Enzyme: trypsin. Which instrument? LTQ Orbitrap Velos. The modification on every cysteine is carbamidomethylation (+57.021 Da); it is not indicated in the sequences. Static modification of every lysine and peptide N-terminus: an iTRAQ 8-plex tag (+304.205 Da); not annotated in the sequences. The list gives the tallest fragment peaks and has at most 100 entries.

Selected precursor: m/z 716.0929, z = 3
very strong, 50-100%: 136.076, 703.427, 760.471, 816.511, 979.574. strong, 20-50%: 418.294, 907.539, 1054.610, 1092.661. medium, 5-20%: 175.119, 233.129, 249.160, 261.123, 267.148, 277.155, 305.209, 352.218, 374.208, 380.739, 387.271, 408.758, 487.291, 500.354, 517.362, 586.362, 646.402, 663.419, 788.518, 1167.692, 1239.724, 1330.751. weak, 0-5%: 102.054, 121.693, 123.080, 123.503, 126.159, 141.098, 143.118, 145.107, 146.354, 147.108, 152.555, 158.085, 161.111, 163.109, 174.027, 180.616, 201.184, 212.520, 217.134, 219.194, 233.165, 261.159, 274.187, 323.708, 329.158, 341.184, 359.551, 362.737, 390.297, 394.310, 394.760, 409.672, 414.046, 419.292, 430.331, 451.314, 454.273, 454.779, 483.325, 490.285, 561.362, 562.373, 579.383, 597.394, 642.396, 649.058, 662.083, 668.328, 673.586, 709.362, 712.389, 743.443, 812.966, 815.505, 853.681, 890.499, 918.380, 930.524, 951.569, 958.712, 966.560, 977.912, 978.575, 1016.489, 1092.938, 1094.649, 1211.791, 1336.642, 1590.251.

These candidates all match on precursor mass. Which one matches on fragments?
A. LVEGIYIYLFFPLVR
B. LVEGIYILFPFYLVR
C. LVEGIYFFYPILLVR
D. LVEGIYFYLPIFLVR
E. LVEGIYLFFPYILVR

E: LVEGIYLFFPYILVR.

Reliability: firm, 99%
Peak assignments:
- 760.47: y6+
- 136.08: imm. Y
- 816.51: b5+
- 703.43: b4+
- 979.57: b6+
- 1054.61: y8+
- 907.54: y7+
- 418.29: b1+
- 1092.66: b7+
- 517.36: b2+
- 380.74: y6++
- 646.40: b3+
- 1167.69: y9+
- 175.12: y1+
- 663.42: y5+
- 374.21: internal-PYI
- 788.52: a5+
- 1330.75: y10+
- 261.12: internal-PY
- 277.16: internal-IY
- 1239.72: b8+
- 233.13: internal-PY-CO
- 500.35: y4+
- 249.16: internal-IY-CO
- 387.27: y3+
- 487.29: internal-PYIL
- 586.36: internal-PYILV
- 233.17: internal-LF-CO
- 274.19: y2+
- 454.78: y7++ 13C
- 454.27: y7++
- 390.30: a1+
- 743.44: y6-NH3+
- 102.05: imm. E
- 261.16: internal-LF
- 483.33: y4-NH3+